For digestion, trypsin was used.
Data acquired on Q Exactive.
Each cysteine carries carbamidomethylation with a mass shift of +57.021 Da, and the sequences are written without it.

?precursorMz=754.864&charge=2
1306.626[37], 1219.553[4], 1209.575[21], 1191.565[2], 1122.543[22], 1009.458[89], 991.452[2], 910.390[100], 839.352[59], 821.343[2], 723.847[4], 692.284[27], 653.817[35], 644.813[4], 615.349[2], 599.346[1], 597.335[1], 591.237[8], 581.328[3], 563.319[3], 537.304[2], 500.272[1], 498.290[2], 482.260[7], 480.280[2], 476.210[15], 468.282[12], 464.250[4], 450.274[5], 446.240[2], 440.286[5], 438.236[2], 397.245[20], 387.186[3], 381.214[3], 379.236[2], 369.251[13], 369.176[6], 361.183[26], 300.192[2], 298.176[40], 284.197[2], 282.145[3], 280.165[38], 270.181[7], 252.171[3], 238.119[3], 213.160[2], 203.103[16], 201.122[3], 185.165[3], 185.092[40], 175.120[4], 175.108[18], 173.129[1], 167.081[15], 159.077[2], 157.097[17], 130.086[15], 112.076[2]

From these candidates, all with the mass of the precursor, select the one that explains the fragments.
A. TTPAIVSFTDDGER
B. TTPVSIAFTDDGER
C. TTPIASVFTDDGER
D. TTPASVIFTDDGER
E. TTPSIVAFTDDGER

Option E, TTPSIVAFTDDGER. The number of matched b and y ions is 10 for A, 12 for B, 10 for C, 10 for D and 16 for E.

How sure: very high, 99%
Ion assignments: 175.120 is y1 +R, 361.183 is y3 +GE, 476.210 is y4 +D, 591.237 is y5 +D, 692.284 is y6 +T, 839.352 is y7 +F, 910.390 is y8 +A, 1009.458 is y9 +V, 1122.543 is y10 +I, 1209.575 is y11 +S, 1306.626 is y12 +P, 653.817 is y12 2+, 203.103 is b2 +TT, 387.186 is b4 +PS, 500.272 is b5 +I, 599.346 is b6 +V, 821.343 is y7-H2O, 991.452 is y9-H2O, 1191.565 is y11-H2O, 644.813 is y12-H2O 2+, 185.092 is b2-H2O, 282.145 is b3-H2O, 369.176 is b4-H2O, 482.260 is b5-H2O, 581.328 is b6-H2O, 175.108 is a2, 173.129 is int(SI-CO), 185.165 is int(IV-CO), 201.122 is int(SI), 213.160 is int(IV), 280.165 is int(PSI-H2O), 284.197 is int(IVA), 298.176 is int(PSI), 300.192 is int(SIV), 397.245 is int(PSIV), 468.282 is int(PSIVA), 615.349 is int(PSIVAF)